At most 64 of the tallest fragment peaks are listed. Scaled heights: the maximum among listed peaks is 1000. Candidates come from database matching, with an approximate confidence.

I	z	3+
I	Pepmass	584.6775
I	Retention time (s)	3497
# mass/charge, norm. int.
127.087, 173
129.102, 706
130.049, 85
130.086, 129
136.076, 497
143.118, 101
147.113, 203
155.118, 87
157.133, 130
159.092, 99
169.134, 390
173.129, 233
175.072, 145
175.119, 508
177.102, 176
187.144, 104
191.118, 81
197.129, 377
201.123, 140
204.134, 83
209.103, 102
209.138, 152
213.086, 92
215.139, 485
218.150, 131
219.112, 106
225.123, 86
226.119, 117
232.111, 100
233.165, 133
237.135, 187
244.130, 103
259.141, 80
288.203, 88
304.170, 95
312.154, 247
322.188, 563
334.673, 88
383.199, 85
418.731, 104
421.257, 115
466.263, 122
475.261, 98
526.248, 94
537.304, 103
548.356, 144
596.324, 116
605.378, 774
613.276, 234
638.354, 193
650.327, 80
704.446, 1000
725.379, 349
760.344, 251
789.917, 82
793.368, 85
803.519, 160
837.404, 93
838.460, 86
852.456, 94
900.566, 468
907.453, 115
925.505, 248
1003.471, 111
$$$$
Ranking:
* LAHVSTKDPVVGFILR (very strong)
Chemical formula: C81H134N22O21
Precursor mass error: +0.7 ppm
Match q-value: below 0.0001
Precursor neutral mass: 1751.011 Da
Fragment assignments:
| m/z | ion |
|---|---|
| 157.13 | a(2) |
| 175.12 | y(1) |
| 288.20 | y(2) |
| 312.15 | int DPV |
| 322.19 | b(3) |
| 421.26 | b(4) |
| 475.26 | b(9) 2+ |
| 548.36 | y(4) |
| 605.38 | y(5) |
| 704.45 | y(6) |
| 803.52 | y(7) |
| 852.46 | b(8) |
| 900.57 | y(8) |
Apparently also in the isolation window: ELSLSTATFAK (2+), giving y(1) 147.11, y(2) 218.15, y(4) 466.26, y(5) 537.30, y(6) 638.35, y(7) 725.38, y(9) 925.51

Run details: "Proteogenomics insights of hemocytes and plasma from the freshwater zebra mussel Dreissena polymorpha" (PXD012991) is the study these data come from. organism=Dreissena polymorpha. The sample was digested using trypsin. The experiment used Q Exactive as its mass spectrometer.